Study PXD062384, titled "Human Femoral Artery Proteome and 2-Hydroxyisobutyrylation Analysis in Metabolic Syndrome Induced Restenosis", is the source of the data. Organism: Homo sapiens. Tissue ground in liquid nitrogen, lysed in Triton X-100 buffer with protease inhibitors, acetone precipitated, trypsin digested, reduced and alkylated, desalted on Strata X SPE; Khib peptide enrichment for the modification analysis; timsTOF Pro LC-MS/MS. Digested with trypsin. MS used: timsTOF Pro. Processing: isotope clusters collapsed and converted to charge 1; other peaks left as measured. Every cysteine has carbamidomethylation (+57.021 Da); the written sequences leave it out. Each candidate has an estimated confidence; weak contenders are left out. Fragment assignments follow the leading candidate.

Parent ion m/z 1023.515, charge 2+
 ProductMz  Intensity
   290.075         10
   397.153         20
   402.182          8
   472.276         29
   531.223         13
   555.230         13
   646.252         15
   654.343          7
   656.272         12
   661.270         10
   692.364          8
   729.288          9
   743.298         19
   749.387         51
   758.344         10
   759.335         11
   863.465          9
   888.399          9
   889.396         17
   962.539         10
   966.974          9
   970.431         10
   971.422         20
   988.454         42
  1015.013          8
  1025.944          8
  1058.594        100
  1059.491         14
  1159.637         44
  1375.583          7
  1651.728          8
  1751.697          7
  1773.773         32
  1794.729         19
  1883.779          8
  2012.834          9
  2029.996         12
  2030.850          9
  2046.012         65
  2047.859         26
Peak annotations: 402.182 [b3]; 472.276 [y4]; 531.223 [b4]; 692.364 [y6]; 749.387 [y7]; 966.974 [y17++]; 970.431 [b8-H2O]; 971.422 [b8-NH3]; 988.454 [b8]; 1015.013 [prec-NH3++]; 1058.594 [y10]; 1159.637 [y11]
Likeliest peptide: IQCEENLTPVIGGYPVEK
Confidence in the match: probable
Chemical formula: C90H144N22O30S; Calculated mass: 2045.0139 Da; Bonds covered: 8 of 17; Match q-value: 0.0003; Protein match: Cartilage-associated protein (CRTAP, O75718); Protein's organism: Homo sapiens; Observed mass: 2045.015 Da; Order taken from the database: Q2-C3, E5-L7, P9-I11, G13-Y14, P15-K18